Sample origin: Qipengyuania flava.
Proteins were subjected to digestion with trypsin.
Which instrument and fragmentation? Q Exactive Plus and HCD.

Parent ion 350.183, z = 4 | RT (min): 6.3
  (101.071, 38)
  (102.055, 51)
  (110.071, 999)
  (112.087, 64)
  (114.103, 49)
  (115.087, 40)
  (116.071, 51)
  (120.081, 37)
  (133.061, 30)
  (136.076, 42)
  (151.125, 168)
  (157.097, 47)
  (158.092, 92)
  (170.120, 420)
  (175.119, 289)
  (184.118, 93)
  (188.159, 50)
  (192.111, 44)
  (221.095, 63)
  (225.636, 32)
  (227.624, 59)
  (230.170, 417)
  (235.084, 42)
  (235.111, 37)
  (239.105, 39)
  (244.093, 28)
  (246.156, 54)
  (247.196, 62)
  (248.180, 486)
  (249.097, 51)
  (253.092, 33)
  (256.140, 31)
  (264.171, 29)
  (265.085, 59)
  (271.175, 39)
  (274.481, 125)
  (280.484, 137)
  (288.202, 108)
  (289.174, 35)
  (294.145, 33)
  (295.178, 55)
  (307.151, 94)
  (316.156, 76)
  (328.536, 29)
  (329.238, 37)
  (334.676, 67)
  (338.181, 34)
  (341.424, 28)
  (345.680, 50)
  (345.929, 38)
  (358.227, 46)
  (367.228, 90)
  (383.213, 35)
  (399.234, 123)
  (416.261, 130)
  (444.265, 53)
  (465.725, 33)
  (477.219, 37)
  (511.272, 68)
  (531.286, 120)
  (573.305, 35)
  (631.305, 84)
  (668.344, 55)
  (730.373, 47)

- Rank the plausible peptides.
  (tmt)-HTM(diox)VHDQLR, strong

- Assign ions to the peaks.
  101.071 [Q immonium], 110.071 [H immonium], 112.087 [R-NH3 immonium], 158.092 [y(1)-NH3], 175.119 [y(1)], 184.118 [b(1) 2+], 225.636 [b(2)-H2O 2+], 230.170 [tag ion], 244.093 [internal-DQ], 253.092 [internal-HD], 265.085 [internal-TM(diox)], 271.175 [y(2)-NH3], 288.202 [y(2)], 307.151 [b(3)-H2O 2+], 316.156 [b(3) 2+], 334.676 [y(5) 2+], 345.680 [precursor-H2O 4+], 345.929 [precursor-NH3 4+], 367.228 [b(1)], 399.234 [y(3)-NH3], 416.261 [y(3)], 465.725 [y(7) 2+], 531.286 [y(4)], 631.305 [b(3)], 668.344 [y(5)], 730.373 [b(4)]

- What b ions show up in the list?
  b1, b3 and b4.